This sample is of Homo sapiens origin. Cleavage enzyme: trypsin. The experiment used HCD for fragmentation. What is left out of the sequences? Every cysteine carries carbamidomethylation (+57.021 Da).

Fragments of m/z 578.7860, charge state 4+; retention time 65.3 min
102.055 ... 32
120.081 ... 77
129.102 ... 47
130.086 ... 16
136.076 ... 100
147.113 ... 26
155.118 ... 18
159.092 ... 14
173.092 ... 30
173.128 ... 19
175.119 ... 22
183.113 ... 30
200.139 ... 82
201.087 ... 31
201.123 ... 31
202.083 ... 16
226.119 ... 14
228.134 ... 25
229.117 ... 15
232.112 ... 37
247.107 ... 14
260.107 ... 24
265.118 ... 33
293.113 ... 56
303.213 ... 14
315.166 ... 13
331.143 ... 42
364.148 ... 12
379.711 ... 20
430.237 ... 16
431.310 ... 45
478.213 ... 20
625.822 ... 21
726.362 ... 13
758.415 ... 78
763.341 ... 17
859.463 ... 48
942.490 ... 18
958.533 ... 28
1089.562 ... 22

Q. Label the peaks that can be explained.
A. imm(E) 102.055 | imm(F) 120.081 | y1-H2O 129.102 | y1-NH3 130.086 | imm(Y) 136.076 | y1 147.113 | AE-CO internal 173.092 | VT-CO internal 173.128 | VT-H2O internal 183.113 | AE internal 201.087 | VT internal 201.123 | GVA internal 228.134 | LD internal 229.117 | a2 232.112 | b2 260.107 | EY-CO internal 265.118 | EY internal 293.113 | y2 303.213 | b3 331.143 | AEY internal 364.148 | y6++ 379.711 | y7++ 430.237 | y3 431.310 | b4 478.213 | y10++ 625.822 | y6 758.415 | b7 763.341 | y7 859.463 | y8 958.533

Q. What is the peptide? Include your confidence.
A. CVAFLDGVAEYEVTPDDKRK (prob. 0.99)